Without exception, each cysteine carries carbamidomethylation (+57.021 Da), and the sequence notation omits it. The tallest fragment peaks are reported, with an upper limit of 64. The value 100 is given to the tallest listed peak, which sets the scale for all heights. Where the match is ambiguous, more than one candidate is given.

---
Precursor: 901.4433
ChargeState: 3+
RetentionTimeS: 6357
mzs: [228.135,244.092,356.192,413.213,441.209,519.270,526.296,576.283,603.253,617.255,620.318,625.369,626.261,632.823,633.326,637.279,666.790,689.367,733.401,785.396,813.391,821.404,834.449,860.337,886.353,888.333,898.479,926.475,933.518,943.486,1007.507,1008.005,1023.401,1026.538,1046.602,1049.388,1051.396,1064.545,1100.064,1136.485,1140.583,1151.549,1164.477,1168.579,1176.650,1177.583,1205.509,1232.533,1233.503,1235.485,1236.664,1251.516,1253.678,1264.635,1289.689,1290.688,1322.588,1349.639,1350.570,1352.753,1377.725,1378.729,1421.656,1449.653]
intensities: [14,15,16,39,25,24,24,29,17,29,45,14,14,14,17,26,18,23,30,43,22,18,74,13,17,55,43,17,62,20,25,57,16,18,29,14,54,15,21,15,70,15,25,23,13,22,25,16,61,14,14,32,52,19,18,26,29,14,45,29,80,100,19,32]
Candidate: (fo)-RMPCAEDYLSVVLNQLCVLHEK - 0.30; something else - 0.70
Assignments: y3 = 413.213 | y4 = 526.296 | y5 = 625.369 | y6 = 785.396 | y7 = 898.479 | y8 = 1026.538 | y9 = 1140.583 | y10 = 1253.678 | b7 = 888.333 | b8 = 1051.396 | b9 = 1164.477 | b10 = 1251.516 | b10^2 = 626.261 | b11 = 1350.570 | b12 = 1449.653 | b10-H2O = 1233.503 | b10-H2O^2 = 617.255 | b11-H2O^2 = 666.790 | a7 = 860.337 | a8 = 1023.401 | a9 = 1136.485 | a11 = 1322.588 | a12 = 1421.656 | LNQ internal = 356.192

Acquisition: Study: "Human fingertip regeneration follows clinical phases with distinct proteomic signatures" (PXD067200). Taxonomy: Homo sapiens. Sample details: material: wound fluid; clinical group: fingertip amputation wound; treatment: silicone finger cap. Cleaved with trypsin. Mass spectrometer used: Q Exactive HF.